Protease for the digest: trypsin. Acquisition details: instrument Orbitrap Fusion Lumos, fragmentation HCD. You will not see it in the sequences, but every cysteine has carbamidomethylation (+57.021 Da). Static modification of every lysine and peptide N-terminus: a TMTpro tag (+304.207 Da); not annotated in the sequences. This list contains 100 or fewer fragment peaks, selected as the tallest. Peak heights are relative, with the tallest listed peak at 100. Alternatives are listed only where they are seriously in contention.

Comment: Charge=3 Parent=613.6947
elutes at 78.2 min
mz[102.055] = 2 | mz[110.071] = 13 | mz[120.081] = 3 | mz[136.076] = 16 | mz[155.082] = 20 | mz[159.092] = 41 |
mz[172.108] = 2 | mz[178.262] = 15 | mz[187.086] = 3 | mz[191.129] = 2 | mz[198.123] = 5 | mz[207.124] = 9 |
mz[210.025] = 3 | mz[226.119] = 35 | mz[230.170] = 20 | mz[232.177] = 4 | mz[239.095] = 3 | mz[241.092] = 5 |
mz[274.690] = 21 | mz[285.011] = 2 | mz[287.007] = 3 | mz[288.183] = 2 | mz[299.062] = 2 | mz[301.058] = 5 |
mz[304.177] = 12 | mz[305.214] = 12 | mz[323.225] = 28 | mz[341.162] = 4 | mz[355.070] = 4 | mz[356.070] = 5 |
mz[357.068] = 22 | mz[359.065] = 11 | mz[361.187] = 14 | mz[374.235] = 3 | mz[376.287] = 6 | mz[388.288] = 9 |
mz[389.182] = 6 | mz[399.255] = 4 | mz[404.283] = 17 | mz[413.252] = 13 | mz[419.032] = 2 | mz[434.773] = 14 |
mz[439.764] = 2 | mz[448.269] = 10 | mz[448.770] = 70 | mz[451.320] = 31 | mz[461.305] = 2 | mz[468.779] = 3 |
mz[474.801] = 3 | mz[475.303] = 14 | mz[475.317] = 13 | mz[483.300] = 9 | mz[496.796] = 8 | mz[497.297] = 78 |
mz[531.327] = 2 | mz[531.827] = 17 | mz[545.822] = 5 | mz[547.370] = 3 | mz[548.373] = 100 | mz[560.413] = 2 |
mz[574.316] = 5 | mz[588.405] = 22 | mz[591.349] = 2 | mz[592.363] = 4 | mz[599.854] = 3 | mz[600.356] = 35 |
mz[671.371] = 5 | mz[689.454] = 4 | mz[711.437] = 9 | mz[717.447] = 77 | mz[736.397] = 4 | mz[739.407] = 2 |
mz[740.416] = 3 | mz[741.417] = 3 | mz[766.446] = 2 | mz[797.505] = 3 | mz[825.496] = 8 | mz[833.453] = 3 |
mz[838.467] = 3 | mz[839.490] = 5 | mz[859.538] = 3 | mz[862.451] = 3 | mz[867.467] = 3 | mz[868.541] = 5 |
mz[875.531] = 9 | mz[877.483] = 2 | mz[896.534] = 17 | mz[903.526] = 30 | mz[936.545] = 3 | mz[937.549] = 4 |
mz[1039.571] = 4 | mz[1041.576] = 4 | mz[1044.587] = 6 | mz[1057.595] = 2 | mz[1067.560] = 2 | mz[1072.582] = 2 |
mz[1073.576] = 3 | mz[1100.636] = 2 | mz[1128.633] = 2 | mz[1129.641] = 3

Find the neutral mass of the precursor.
First m/z − 1.00728, then × 3: 1838.062 Da.

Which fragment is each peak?
y1 +K = 451.320, y2 +P = 548.373, y2²⁺ = 274.690, y3 +Y = 711.437, y5 +GA = 839.490, y6 +P = 936.545, y6²⁺ = 468.779, b1 +V = 404.283, b2 +A = 475.317, b3 +I = 588.405, b4 +E = 717.447, b5 +W = 903.526, b7 +PG = 1057.595, b8 +A = 1128.633, a1 = 376.287, a3 = 560.413, a4 = 689.454, a5 = 875.531, a8 = 1100.636, int PGA = 226.119, int WPG = 341.162, int PGAY = 389.182, imm. E = 102.055, imm. Y = 136.076, imm. W = 159.092, whole tag = 305.214, y6+i = 937.549, b8+i = 1129.641

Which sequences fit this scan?
VAIEWPGAYPK (99%)

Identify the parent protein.
Engulfment and cell motility protein 1 (Elmo1, Q8BPU7), residues 10 to 20.

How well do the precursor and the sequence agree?
Calc. m/z 613.6935, error +1.9 ppm.

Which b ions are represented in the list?
b1, b2, b3, b4, b5, b7 and b8.

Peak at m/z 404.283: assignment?
For m/z 404.283, the assignment is b1: the first residue (V), charge 1+.